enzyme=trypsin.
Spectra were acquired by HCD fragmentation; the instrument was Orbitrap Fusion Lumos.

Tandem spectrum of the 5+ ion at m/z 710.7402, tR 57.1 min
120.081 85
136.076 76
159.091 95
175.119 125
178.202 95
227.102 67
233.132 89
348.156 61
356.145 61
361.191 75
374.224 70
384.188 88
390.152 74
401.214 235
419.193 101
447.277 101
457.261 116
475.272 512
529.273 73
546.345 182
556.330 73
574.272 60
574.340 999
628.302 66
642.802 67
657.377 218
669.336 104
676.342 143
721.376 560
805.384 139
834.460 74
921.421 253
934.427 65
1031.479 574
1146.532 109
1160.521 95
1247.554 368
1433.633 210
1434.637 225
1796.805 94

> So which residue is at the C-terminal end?
It is arginine (R).

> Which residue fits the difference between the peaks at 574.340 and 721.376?
Gap 147.036: methionine (M) with oxidation, residue mass 147.035.

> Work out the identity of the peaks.
y1 +R = 175.119, y3 +PE = 401.214, y4 +Q = 529.273, y5 +F = 676.342, y6 +E = 805.384, y7 +E = 934.427, y8 +P = 1031.479, y9 +E = 1160.521, y10 +S = 1247.554, y11 +W = 1433.633, b2 +[TMT6plex]-GS = 374.224, b3 +T = 475.272, b4 +V = 574.340, b5 +M[Oxidation] = 721.376, b6 +I = 834.460, y3-NH3 = 384.188, b3-H2O = 457.261, b4-H2O = 556.330, b5-CH4SO = 657.377, a3 = 447.277, a4 = 546.345, int. EP = 227.102, int. PSY = 348.156, int. EPE = 356.145, int. HHD = 390.152, int. PSYA = 419.193, int. PSYALH = 669.336, imm. F = 120.081, imm. Y = 136.076, imm. W = 159.091, y11 M+1 = 1434.637

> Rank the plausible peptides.
[TMT6plex]-GSTVM[Oxidation]IPSYALHHDPQHWSEPEEFQPER (99%)

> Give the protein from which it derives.
Cytochrome P450 3A11 (Cyp3a11, Q64459), residues 392 to 419.

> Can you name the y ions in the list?
y1, y3, y4, y5, y6, y7, y8, y9, y10 and y11.

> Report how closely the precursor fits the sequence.
Calculated m/z: 710.7397; error: +0.7 ppm.